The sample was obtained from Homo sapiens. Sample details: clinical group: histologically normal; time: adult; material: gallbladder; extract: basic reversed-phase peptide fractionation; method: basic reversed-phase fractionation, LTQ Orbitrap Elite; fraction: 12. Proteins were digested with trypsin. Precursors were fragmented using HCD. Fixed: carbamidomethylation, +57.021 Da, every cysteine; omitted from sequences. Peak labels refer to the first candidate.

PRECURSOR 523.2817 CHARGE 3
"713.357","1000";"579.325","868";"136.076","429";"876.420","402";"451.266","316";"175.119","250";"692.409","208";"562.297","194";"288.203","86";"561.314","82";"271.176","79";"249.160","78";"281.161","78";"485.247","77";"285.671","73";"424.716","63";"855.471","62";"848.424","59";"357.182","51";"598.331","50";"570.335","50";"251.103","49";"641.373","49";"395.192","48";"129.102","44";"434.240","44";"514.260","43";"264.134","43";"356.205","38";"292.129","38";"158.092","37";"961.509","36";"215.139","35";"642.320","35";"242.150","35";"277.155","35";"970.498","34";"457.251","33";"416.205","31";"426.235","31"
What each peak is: b6 at 713.357 | y4 at 579.325 | Y immonium at 136.076 | b7 at 876.420 | y3 at 451.266 | y1 at 175.119 | y5 at 692.409 | y4-NH3 at 562.297 | y2 at 288.203 | y4-H2O at 561.314 | y2-NH3 at 271.176 | int YI-CO at 249.160 | b4 at 485.247 | y6 at 855.471 | a7 at 848.424 | b6++ at 357.182 | b5 at 598.331 | a5 at 570.335 | y3-NH3 at 434.240 | int REID at 514.260 | int QY-CO at 264.134 | b3 at 356.205 | int QY at 292.129 | y1-NH3 at 158.092 | int IQ at 242.150 | int YI at 277.155 | y7 at 970.498 | a4 at 457.251
First choice: AQREIDYIQYLR [confident, 99%]
PTMs: none
Chemical formula: C70H110N20O21
Calculated mass: 1566.8154 Da
Error: +5.0 ppm
Backbone bonds with an ion: 9 of 11
From protein: Olfactomedin-like protein 1 (OLFML1, Q6UWY5)
Location: 95-106
Species: Homo sapiens
Observed mass: 1566.823 Da